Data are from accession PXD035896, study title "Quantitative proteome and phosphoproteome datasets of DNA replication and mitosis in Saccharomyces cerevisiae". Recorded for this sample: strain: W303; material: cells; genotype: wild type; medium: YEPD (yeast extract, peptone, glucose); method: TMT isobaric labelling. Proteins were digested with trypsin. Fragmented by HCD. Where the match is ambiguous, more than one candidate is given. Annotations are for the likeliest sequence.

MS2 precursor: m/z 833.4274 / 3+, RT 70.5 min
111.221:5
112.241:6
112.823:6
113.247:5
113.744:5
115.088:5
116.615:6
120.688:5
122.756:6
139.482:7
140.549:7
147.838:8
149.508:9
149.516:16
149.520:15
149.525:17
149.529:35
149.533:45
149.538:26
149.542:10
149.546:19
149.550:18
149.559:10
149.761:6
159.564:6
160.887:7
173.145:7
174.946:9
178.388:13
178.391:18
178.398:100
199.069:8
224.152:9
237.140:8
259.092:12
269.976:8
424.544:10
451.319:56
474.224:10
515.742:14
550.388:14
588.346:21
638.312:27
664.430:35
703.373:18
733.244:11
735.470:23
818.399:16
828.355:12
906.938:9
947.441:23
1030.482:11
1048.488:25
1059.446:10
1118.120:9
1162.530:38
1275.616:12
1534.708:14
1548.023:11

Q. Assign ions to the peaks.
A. 451.319: y1, 550.388: y2, 588.346: b2, 664.430: y3, 703.373: b3, 735.470: y4, 818.399: b4, 947.441: b5, 1030.482: b6-H2O, 1048.488: b6, 1162.530: b7, 1275.616: b8

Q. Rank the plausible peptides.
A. (tmtpro)-PWDDETNLEEMVANVK(tmtpro) - confident, 99%

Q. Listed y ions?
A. y1, y2, y3 and y4.

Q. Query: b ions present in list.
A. b2, b3, b4, b5, b6, b7 and b8.